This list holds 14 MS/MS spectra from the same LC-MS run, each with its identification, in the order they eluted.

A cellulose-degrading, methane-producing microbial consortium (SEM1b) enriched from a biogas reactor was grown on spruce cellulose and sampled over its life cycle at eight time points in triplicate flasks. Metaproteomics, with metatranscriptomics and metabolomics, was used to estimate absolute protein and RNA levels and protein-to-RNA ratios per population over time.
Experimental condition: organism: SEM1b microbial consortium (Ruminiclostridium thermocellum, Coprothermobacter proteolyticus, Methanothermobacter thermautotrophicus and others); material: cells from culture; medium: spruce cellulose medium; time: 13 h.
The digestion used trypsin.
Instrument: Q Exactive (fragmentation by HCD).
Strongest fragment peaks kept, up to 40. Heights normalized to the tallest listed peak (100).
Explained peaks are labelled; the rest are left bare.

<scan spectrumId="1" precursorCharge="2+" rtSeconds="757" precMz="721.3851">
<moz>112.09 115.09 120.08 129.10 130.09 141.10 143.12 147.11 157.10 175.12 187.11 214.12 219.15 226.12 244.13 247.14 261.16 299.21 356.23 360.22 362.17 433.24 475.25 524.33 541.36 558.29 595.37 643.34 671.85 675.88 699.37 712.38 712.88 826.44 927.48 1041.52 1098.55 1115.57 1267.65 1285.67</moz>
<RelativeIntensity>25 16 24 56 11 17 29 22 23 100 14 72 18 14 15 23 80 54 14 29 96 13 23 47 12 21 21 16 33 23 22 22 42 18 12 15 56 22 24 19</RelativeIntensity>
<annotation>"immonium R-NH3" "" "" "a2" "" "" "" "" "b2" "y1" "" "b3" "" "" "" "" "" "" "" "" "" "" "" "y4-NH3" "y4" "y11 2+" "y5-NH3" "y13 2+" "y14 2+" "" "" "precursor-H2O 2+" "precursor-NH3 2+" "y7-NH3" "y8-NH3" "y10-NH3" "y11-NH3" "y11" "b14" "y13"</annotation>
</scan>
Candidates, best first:
1. VGGIGGGTC[+57.0215]AAPLRR | probable
Mods: carbamidomethylation on C9
Explained intensity: 54%
Bond coverage: 6 of 14
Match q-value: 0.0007

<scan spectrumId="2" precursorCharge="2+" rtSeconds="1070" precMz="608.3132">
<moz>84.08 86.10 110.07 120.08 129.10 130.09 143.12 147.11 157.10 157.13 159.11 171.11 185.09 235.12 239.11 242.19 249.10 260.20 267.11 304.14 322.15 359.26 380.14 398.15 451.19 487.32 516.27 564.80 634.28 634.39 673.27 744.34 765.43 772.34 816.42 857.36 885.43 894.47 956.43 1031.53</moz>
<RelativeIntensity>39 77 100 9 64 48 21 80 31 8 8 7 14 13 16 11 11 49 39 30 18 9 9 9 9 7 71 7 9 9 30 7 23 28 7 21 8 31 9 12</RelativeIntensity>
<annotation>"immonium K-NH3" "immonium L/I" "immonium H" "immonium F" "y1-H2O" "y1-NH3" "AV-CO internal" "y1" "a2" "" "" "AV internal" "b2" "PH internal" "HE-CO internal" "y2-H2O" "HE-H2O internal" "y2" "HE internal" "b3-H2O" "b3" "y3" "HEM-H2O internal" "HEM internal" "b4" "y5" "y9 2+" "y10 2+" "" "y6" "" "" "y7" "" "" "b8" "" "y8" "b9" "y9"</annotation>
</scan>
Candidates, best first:
1. SPHEMFGAVLK | confident
Mods: none
Explained intensity: 89%
Bond coverage: 9 of 10
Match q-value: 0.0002

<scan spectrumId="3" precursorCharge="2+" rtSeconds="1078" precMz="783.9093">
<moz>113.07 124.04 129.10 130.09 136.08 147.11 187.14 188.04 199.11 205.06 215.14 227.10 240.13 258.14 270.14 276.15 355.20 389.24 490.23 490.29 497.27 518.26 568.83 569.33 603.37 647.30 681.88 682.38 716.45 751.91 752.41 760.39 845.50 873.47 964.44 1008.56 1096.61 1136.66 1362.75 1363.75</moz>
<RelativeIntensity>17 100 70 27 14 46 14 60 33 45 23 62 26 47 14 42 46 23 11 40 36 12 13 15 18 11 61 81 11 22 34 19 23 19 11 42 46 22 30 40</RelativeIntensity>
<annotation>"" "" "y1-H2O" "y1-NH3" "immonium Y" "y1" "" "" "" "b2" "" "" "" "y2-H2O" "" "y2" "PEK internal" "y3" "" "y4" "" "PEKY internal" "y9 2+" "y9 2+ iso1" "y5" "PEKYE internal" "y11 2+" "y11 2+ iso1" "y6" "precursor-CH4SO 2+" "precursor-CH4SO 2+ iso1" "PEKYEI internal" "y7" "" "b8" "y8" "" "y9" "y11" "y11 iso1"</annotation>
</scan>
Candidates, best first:
1. GM[+15.9949]PEKYEIITLEK | confident
Mods: oxidation on M2
Explained intensity: 65%
Bond coverage: 10 of 12
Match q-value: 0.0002

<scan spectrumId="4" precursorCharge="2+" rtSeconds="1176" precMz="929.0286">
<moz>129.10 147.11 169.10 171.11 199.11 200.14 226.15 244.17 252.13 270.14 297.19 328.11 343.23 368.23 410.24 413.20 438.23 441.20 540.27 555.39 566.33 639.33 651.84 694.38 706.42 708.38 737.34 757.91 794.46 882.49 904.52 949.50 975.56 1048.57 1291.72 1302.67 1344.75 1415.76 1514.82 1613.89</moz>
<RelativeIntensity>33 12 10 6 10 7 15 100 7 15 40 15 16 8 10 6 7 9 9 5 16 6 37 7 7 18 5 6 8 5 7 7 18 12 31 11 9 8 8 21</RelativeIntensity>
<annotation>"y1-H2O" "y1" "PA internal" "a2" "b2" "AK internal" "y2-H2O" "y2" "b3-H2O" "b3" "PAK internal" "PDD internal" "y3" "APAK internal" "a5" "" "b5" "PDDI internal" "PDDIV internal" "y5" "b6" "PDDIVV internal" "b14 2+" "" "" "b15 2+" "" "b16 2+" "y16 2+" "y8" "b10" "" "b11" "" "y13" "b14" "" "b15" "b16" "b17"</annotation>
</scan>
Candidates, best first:
1. TPAPAKPGAIAPDDIVVPK | confident
Mods: none
Explained intensity: 91%
Bond coverage: 11 of 18
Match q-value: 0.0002

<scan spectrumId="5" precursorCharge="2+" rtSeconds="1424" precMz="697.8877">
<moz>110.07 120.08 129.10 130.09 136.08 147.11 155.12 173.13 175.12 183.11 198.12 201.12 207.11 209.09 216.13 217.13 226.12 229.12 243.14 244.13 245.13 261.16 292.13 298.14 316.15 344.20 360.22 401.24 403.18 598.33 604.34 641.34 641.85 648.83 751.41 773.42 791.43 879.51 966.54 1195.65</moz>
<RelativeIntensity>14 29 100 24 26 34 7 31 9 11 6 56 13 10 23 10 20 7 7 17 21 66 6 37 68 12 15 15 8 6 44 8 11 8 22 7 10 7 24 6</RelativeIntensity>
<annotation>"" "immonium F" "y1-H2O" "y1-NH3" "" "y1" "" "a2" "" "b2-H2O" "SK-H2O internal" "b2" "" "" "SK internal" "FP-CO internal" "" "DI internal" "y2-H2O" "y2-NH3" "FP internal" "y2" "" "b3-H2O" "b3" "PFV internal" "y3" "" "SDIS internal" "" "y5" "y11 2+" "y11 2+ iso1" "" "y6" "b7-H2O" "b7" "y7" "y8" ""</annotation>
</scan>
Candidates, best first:
1. LSDISKFPFVNK | confident
Mods: none
Explained intensity: 84%
Bond coverage: 10 of 11
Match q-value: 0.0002

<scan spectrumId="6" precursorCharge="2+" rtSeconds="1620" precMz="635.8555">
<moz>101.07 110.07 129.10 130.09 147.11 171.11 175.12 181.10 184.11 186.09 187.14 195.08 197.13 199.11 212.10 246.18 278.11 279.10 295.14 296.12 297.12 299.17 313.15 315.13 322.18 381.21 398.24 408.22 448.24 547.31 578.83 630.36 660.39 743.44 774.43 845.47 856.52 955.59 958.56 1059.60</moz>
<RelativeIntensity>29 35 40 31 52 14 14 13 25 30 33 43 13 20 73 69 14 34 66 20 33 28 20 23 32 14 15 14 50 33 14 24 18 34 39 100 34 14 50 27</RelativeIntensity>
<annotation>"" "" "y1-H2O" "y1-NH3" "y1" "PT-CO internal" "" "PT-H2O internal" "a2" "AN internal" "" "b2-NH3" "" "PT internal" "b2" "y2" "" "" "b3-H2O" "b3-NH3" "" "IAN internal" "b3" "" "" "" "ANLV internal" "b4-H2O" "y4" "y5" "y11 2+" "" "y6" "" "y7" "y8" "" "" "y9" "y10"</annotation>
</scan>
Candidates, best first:
1. NPTIANLVSDVK | confident
Mods: none
Explained intensity: 70%
Bond coverage: 10 of 11
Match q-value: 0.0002
Probable second peptide in the scan: EGQVLLLENVR [z=2] - y1 175.12, b3 315.13, y5 630.36, y6 743.44, y7 856.52, y8 955.59

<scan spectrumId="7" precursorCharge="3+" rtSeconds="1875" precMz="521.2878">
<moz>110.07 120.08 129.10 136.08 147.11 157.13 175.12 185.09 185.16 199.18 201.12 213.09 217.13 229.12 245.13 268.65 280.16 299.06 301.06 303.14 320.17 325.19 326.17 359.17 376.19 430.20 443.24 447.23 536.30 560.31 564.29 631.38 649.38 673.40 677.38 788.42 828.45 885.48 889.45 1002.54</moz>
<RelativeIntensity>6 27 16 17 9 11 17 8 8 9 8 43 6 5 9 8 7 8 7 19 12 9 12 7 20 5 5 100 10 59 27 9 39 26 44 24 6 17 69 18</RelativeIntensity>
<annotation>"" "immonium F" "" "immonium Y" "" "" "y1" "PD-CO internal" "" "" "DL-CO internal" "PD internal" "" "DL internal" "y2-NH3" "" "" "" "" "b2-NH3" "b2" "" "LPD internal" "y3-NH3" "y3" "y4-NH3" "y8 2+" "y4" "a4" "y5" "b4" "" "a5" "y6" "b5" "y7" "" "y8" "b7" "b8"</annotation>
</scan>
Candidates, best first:
1. YRPFLPDLLANSR | confident
Mods: none
Explained intensity: 85%
Bond coverage: 9 of 12
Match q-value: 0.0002

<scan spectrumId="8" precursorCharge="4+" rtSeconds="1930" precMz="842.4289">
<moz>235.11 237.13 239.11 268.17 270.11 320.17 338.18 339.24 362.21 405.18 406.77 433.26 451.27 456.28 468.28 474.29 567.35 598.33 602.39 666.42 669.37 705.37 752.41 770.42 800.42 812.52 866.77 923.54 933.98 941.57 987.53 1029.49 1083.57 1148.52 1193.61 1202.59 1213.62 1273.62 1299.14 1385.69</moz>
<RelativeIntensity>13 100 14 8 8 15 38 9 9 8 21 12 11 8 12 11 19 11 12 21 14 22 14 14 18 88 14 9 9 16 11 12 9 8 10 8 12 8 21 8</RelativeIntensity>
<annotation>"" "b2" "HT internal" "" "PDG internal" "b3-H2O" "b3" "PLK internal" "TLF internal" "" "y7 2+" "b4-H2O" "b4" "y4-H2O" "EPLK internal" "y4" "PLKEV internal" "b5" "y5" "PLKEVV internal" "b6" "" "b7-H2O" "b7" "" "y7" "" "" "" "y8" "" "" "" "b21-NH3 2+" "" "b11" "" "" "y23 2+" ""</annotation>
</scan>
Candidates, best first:
1. VHTLFATPDGYWINHGC[+57.0215]GATNLEPLKEVVK | probable
Mods: carbamidomethylation on C17
Explained intensity: 75%
Bond coverage: 11 of 29
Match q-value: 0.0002

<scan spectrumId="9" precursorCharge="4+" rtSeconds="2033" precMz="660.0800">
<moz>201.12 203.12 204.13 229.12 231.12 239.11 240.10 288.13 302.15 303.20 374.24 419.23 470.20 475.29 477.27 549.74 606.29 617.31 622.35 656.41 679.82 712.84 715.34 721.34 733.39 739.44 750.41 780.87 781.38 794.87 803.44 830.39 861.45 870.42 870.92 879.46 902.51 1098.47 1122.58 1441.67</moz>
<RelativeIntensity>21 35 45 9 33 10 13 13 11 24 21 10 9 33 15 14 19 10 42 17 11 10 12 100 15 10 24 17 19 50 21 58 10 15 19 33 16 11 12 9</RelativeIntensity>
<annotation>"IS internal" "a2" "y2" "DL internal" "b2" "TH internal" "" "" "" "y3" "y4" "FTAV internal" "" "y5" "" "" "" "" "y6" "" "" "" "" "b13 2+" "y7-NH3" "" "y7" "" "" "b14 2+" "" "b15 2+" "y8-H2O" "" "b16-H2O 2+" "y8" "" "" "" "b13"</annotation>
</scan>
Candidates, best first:
1. VMISATHSRDDLDFAVEQFTAVGK | probable
Mods: none
Explained intensity: 69%
Bond coverage: 11 of 23
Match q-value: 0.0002

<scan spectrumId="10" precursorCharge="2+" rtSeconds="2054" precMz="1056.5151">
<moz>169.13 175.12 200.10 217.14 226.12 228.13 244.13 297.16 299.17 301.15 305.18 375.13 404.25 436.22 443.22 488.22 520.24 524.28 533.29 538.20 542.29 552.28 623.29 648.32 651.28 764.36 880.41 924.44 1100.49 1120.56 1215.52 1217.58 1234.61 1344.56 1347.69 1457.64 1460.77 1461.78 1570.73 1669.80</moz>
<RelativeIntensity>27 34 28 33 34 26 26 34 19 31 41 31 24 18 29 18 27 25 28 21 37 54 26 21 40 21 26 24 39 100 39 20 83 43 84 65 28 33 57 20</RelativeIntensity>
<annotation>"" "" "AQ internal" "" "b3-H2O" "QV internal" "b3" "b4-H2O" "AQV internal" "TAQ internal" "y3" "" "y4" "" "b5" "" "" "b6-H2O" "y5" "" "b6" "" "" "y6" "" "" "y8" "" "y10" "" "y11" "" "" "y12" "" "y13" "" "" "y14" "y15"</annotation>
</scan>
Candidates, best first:
1. AATAQVILEDGYTMDEVTGK | confident
Mods: none
Explained intensity: 49%
Bond coverage: 12 of 19
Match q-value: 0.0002

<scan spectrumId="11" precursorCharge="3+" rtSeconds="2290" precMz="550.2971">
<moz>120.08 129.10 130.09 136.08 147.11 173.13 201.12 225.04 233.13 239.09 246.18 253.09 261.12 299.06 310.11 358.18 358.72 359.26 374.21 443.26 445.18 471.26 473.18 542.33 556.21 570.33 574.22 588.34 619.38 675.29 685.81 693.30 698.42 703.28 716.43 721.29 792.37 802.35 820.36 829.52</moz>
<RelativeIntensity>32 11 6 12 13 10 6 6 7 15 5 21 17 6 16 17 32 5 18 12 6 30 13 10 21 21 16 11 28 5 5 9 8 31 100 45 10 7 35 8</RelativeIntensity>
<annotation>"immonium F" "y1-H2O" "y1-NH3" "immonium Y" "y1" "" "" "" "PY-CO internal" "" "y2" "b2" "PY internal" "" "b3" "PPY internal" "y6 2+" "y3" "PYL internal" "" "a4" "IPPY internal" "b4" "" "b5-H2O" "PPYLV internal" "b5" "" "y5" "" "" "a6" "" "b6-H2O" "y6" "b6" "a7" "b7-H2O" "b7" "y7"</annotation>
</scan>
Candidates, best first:
1. DHGYTFVIPPYLVK | confident
Mods: none
Explained intensity: 86%
Bond coverage: 11 of 13
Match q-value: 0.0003

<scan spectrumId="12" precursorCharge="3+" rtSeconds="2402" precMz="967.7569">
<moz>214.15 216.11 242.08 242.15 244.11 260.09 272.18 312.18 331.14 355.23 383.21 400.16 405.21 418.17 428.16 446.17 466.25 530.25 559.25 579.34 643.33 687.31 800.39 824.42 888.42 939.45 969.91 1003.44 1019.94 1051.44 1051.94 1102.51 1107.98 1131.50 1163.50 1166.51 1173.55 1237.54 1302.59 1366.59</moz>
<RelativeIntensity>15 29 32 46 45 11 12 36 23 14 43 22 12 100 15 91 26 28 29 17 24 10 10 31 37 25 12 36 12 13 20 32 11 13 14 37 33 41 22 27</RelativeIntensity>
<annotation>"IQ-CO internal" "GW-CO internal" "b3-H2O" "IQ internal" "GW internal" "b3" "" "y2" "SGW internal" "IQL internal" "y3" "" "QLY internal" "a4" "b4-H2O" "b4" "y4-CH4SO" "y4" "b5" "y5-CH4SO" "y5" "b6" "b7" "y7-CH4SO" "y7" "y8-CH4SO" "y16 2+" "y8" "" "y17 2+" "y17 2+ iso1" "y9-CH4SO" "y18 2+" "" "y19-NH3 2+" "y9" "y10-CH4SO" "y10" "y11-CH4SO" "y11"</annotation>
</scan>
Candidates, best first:
1. DSGWIQLYSENNQEAYDNMLM[+15.9949]AHR | confident
Mods: oxidation on M21
Explained intensity: 95%
Bond coverage: 15 of 23
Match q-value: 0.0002

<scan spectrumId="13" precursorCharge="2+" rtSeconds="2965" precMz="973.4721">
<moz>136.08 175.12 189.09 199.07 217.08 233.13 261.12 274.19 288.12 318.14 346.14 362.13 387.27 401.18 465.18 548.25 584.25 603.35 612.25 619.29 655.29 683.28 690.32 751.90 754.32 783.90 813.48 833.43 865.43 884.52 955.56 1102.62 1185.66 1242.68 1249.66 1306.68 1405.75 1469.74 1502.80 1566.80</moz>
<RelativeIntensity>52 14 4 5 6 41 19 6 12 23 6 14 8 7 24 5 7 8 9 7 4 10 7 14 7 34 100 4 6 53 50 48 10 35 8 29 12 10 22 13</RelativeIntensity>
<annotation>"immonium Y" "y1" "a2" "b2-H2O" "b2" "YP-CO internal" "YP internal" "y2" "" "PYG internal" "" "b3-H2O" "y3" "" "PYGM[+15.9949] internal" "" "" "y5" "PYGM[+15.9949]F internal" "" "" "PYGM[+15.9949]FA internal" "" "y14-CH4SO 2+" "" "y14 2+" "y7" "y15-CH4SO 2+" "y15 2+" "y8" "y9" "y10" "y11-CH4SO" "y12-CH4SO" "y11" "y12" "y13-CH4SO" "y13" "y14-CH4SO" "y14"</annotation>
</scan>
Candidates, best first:
1. DTYPYGM[+15.9949]FAAPLSEIVR | confident
Mods: oxidation on M7
Explained intensity: 92%
Bond coverage: 13 of 16
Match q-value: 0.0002

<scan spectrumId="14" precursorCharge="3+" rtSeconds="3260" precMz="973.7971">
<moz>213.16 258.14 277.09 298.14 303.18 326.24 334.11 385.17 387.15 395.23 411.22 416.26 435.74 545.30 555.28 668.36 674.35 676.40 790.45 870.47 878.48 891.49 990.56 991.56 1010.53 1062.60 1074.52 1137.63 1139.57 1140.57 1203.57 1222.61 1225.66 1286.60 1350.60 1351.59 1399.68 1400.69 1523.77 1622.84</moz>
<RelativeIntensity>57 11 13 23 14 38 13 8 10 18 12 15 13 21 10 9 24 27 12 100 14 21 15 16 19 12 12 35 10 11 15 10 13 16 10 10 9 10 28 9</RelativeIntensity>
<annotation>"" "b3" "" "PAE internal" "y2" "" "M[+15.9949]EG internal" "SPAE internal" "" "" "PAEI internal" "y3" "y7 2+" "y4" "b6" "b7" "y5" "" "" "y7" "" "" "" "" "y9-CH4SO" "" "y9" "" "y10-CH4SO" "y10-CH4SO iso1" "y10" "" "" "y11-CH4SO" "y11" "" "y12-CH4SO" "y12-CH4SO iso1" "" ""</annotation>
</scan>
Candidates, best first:
1. GISPAEISEMEQALIM[+15.9949]EGM[+15.9949]PVEEIQR | probable
Mods: oxidation on M16 and oxidation on M19
Explained intensity: 52%
Bond coverage: 11 of 25
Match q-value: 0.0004